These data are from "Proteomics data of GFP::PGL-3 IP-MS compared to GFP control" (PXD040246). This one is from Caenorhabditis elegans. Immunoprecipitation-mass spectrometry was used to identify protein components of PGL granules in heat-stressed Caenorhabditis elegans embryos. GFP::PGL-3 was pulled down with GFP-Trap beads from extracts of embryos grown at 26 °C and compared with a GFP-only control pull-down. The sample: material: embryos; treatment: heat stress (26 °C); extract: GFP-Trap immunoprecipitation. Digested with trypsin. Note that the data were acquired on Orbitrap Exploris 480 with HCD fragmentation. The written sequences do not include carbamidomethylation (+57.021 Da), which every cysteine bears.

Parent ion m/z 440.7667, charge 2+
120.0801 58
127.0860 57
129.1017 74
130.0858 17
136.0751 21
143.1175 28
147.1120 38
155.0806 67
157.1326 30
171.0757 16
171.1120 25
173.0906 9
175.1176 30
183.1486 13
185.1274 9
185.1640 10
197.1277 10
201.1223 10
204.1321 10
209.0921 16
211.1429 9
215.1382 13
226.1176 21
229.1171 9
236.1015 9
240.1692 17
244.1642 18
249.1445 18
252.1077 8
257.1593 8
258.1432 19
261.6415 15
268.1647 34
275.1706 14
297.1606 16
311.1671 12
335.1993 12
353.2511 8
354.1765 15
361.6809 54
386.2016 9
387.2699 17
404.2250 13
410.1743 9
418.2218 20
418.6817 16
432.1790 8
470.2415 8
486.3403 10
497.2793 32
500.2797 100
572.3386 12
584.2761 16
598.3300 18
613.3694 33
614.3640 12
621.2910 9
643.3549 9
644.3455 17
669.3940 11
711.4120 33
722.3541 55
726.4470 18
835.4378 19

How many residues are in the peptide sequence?
Number of residues: 8.

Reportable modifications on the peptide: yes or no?
Negative.

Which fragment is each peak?
  500.2797 y4
  129.1017 y1-18
  155.0806 b2
  127.0860 a2
  147.1120 y1
  268.1647 b3
  613.3694 y5
  258.1432 y2-17
  726.4470 y6
  130.0858 y1-17
  240.1692 a3
  354.1765 internal-PQQ
  275.1706 y2
  386.2016 y3-17
  257.1593 y2-18

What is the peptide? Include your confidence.
GPILPQQK
Confidence: 0.98